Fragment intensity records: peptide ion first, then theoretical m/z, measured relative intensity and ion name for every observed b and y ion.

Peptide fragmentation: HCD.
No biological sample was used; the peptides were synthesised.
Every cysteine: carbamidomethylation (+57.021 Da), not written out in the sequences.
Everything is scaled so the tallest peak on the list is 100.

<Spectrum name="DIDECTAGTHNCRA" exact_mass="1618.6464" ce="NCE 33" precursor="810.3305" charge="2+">
<productMz>1391.5427 1374.5049 1276.5157 1214.4742 1147.4731 1100.4313 987.4425 886.3948 862.3247 815.3577 805.3033 765.8066 758.3362 752.8170 734.2662 696.2750 657.2886 638.7615 633.2184 574.2402 520.2296 494.2249 473.1878 443.7010 408.1825 406.1867 344.1452 246.1561 229.1183</productMz>
<relInt>11 1 9 2 36 3 56 66 1 100 1 7 29 13 3 47 49 29 5 30 46 9 25 7 5 18 48 6 37</relInt>
<assignment>"y12" "b12" "y11" "b11" "y10" "b10" "y9" "y8" "b8" "y7" "b7" "b13++" "y6" "y13++" "b6" "y12++" "y5" "y11++" "b5" "y10++" "y4" "y9++" "b4" "y8++" "y7++" "y3" "b3" "y2" "b2"</assignment>
</Spectrum>

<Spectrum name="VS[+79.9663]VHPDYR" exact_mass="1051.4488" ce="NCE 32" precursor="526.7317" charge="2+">
<productMz>687.3209 550.2620 453.2092 393.6983 344.1641 338.1823 175.1190</productMz>
<relInt>19 97 3 3 26 100 7</relInt>
<assignment>"y5" "y4" "y3" "y6++" "y5++" "y2" "y1"</assignment>
</Spectrum>

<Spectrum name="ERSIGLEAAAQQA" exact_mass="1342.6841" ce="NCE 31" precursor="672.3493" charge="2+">
<productMz>1126.5851 998.5266 971.5156 927.4894 856.4523 785.4152 688.3260 656.3726 627.8255 563.7962 559.2834 543.2885 499.7669 488.2463 486.2671 464.2484 428.7298 417.2092 393.2112 373.1830 346.1721 286.1510 218.1135</productMz>
<relInt>84 88 8 100 48 49 7 23 15 7 4 5 11 5 11 40 49 11 11 5 12 4 59</relInt>
<assignment>"b11" "b10" "y10" "b9" "b8" "b7" "y7" "b6" "b12++" "b11++" "y6" "b5" "b10++" "y5" "b4" "b9++" "b8++" "y4" "b7++" "b3" "y3" "b2" "y2"</assignment>
</Spectrum>